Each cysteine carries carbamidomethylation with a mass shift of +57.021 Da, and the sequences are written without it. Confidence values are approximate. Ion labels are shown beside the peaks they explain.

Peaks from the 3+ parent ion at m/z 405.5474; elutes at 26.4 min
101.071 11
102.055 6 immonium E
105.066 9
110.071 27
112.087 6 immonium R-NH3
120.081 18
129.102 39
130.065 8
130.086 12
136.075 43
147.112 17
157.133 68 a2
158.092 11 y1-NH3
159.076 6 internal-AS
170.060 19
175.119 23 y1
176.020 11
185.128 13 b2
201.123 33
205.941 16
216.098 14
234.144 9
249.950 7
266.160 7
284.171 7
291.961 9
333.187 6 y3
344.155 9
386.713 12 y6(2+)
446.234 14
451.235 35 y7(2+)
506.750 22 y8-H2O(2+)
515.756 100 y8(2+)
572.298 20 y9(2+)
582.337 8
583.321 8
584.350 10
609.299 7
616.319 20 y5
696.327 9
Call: ALEERPWASR - 99%
PTMs: none; Elemental formula: C53H83N17O16; Share of listed intensity explained: 48%; Bonds covered: 7 of 9; Species: Homo sapiens; Order not shown by the fragments: P6-W7, A8-S9

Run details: Organism: Homo sapiens. Sample details: material: ejaculated spermatozoa. Digestion was done with trypsin. Fragmentation technique: HCD.